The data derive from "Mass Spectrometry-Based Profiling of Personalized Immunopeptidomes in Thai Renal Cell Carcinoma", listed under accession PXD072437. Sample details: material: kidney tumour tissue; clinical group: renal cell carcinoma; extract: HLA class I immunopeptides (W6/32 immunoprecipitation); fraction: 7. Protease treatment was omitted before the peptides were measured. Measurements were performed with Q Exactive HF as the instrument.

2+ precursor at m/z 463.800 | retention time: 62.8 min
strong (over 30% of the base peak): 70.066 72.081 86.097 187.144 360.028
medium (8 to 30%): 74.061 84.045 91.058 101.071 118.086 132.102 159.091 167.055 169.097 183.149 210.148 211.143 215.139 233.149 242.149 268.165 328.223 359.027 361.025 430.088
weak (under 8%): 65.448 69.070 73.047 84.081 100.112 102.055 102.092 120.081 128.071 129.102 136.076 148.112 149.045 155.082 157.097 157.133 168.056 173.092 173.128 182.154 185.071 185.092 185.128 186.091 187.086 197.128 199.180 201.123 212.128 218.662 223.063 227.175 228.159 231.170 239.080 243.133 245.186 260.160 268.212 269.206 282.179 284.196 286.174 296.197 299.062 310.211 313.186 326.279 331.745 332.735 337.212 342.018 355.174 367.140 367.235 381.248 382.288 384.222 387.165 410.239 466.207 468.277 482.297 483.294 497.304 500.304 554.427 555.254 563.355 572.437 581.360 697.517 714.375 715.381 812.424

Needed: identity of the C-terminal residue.
Valine [V].

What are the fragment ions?
imm(P) 70.066 | imm(V) 72.081 | a1 74.061 | imm(L/I) 86.097 | y1 118.086 | int AT-18 155.082 | int LA-28 157.133 | int AT 173.092 | int TV-28 173.128 | int PL-28 183.149 | int LA 185.128 | a2 187.144 | b2-18 197.128 | int IL-28 199.180 | int TV 201.123 | int PL 211.143 | b2 215.139 | int IL 227.175 | y2 231.170 | int LAT-18 268.165 | int LAT 286.174 | b3-18 310.211 | b3 328.223 | b4-18 381.248 | b5-18 482.297 | b5 500.304 | b6-18 581.360

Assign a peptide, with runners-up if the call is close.
TILATVPLV
Probability correct: 95%

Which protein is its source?
Sterol regulatory element-binding protein 1 (SREBF1, P36956), residues 289 to 297.

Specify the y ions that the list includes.
y1 and y2.

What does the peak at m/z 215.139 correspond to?
Identity of m/z 215.139: b2 - the first 2 residues (TI), charge 1+.